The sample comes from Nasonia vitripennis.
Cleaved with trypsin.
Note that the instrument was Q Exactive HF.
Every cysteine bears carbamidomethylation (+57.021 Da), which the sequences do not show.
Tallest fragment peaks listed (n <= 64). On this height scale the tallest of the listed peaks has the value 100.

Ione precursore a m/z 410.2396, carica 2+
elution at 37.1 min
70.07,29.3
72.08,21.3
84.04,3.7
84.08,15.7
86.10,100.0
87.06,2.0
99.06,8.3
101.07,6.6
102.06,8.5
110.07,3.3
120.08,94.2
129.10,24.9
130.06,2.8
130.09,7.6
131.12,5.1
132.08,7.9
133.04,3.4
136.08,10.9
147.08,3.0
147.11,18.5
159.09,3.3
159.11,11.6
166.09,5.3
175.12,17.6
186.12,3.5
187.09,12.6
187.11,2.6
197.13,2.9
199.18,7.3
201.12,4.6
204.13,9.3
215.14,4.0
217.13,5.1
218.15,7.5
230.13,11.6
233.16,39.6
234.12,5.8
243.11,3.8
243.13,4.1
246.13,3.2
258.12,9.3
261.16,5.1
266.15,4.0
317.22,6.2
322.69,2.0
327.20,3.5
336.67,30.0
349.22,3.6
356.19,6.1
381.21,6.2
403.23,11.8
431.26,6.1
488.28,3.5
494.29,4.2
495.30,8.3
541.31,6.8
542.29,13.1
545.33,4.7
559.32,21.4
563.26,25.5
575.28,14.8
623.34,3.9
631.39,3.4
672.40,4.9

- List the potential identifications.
  1) FLQNLGK: 99%

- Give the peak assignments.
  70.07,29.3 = unassigned
72.08,21.3 = unassigned
84.04,3.7 = immonium Q-NH3
84.08,15.7 = immonium K-NH3
86.10,100.0 = immonium L/I
87.06,2.0 = immonium N
99.06,8.3 = unassigned
101.07,6.6 = immonium Q
102.06,8.5 = unassigned
110.07,3.3 = unassigned
120.08,94.2 = immonium F
129.10,24.9 = y(1)-H2O+
130.06,2.8 = unassigned
130.09,7.6 = y(1)-NH3+
131.12,5.1 = unassigned
132.08,7.9 = unassigned
133.04,3.4 = unassigned
136.08,10.9 = unassigned
147.08,3.0 = unassigned
147.11,18.5 = y(1)+
159.09,3.3 = unassigned
159.11,11.6 = unassigned
166.09,5.3 = unassigned
175.12,17.6 = unassigned
186.12,3.5 = y(2)-H2O+
187.09,12.6 = unassigned
187.11,2.6 = y(2)-NH3+
197.13,2.9 = unassigned
199.18,7.3 = unassigned
201.12,4.6 = unassigned
204.13,9.3 = y(2)+
215.14,4.0 = unassigned
217.13,5.1 = unassigned
218.15,7.5 = unassigned
230.13,11.6 = unassigned
233.16,39.6 = a(2)+
234.12,5.8 = unassigned
243.11,3.8 = QN internal
243.13,4.1 = unassigned
246.13,3.2 = unassigned
258.12,9.3 = unassigned
261.16,5.1 = b(2)+
266.15,4.0 = unassigned
317.22,6.2 = y(3)+
322.69,2.0 = unassigned
327.20,3.5 = unassigned
336.67,30.0 = unassigned
349.22,3.6 = unassigned
356.19,6.1 = LQN internal
381.21,6.2 = unassigned
403.23,11.8 = unassigned
431.26,6.1 = y(4)+
488.28,3.5 = unassigned
494.29,4.2 = unassigned
495.30,8.3 = unassigned
541.31,6.8 = unassigned
542.29,13.1 = y(5)-NH3+
545.33,4.7 = unassigned
559.32,21.4 = y(5)+
563.26,25.5 = unassigned
575.28,14.8 = unassigned
623.34,3.9 = unassigned
631.39,3.4 = unassigned
672.40,4.9 = y(6)+
Probable co-eluting peptide: KTPPAIELYAK (3+), giving y(2)+ at 218.15 | b(3)+ at 327.20 | y(3)+ at 381.21 | y(4)+ at 494.29 | b(5)+ at 495.30 | y(5)+ at 623.34